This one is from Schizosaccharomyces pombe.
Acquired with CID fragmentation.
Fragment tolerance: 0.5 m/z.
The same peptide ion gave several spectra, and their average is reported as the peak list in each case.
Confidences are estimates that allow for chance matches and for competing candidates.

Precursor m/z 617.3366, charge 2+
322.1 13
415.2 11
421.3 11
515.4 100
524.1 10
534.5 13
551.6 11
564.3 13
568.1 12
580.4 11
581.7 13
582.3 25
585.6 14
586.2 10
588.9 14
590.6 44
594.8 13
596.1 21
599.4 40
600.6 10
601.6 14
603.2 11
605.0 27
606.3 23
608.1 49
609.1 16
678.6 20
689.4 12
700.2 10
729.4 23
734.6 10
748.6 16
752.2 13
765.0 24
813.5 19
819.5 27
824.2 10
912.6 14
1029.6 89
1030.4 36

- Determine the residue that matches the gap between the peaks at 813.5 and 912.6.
  Delta = 99.1; match: valine (V) (residue mass 99.1).

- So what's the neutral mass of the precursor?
  With 1.00728 as the proton mass, (m/z − 1.00728) × 2 = 1232.659 Da.

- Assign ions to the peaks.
  - 322.1: y2 +FR
- 421.3: y3 +V
- 534.5: y4 +L
- 748.6: y6 +DV
- 819.5: y7 +A
- 1029.6: y9 +PL
- 515.4: y9++
- 588.9: y10++ +M(+15.99)
- 415.2: b4
- 813.5: b8
- 912.6: b9 +V
- 608.1: parent-H2O++
- 1030.4: y9 isotope

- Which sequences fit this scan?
  GM(+15.99)PLADVLVFR
Match probability: 0.99

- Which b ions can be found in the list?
  b4, b8 and b9.

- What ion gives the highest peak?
  You are looking at y9++ at m/z 515.4, which corresponds to the last 9 residues (PLADVLVFR), charge 2+.

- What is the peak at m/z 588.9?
  m/z 588.9 is assigned as y10++, that is, the last 10 residues (MPLADVLVFR), charge 2+.

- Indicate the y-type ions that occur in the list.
  y2, y3, y4, y6, y7, y9 and y10.